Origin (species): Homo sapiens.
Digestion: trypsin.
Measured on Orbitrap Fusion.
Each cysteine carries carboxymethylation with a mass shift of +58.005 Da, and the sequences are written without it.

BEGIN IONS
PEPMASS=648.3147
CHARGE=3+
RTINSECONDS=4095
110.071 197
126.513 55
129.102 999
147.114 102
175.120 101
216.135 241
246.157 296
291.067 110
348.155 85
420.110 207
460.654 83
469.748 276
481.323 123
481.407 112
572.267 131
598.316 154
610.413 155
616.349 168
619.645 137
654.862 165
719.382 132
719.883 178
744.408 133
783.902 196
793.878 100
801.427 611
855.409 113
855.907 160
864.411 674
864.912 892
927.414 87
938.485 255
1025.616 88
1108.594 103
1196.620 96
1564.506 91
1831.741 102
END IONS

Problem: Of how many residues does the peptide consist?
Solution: The peptide has 17 residues.

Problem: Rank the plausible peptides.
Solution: SKCEELSGLHGQLQEAR, probability 99%

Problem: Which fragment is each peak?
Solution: 175.12 -> y1, 246.16 -> y2, 616.35 -> y5, 744.41 -> y6, 801.43 -> y7, 938.49 -> y8, 469.75 -> y8 2+, 1108.59 -> y10, 598.32 -> y11 2+, 654.86 -> y12 2+, 719.38 -> y13 2+, 783.90 -> y14 2+, 864.41 -> y15 2+, 216.14 -> b2, 855.41 -> y15-H2O 2+, 855.91 -> y15-NH3 2+, 291.07 -> int(CE), 420.11 -> int(CEE), 110.07 -> immonium H, 719.88 -> y13 2+ M+1, 864.91 -> y15 2+ M+1

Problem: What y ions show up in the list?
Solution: y1, y2, y5, y6, y7, y8, y10, y11, y12, y13, y14 and y15.

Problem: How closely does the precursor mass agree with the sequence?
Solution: Referenced to the computed m/z of 648.3144, the error is +0.4 ppm.

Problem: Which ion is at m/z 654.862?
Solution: m/z 654.862 corresponds to y12 2+, i.e. the last 12 residues (LSGLHGQLQEAR), charge 2+.